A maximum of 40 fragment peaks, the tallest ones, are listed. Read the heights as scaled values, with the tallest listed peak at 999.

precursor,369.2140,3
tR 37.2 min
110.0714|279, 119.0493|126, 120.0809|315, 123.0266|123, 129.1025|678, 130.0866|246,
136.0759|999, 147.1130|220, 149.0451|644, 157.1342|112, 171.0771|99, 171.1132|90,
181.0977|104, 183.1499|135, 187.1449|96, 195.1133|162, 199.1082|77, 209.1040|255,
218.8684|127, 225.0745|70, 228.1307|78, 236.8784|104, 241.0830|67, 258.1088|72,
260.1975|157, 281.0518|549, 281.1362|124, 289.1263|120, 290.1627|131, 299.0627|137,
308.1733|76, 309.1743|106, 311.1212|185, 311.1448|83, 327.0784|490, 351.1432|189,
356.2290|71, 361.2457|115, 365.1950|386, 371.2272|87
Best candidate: KVQEYPTLK 0.95
Calculated mass: 1104.6179 Da | Error: +2.0 ppm | Backbone bonds with an ion: 4 of 8 | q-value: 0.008 | Protein's organism: Homo sapiens
Explained peaks: y1-H2O (129.1025), y1-NH3 (130.0866), Y immonium (136.0759), y1 (147.1130), y2 (260.1975), b3 (356.2290), y3 (361.2457)

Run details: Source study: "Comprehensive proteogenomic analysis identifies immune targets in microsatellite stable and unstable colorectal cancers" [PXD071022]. Derived from Homo sapiens. Recorded for this sample: material: primary tumor tissue (colon); clinical group: gastrointestinal stromal tumor; extract: HLA class I peptides (W6/32 immunoprecipitation). Enzyme field: none; sample not digested. Spectra from Orbitrap Ascend.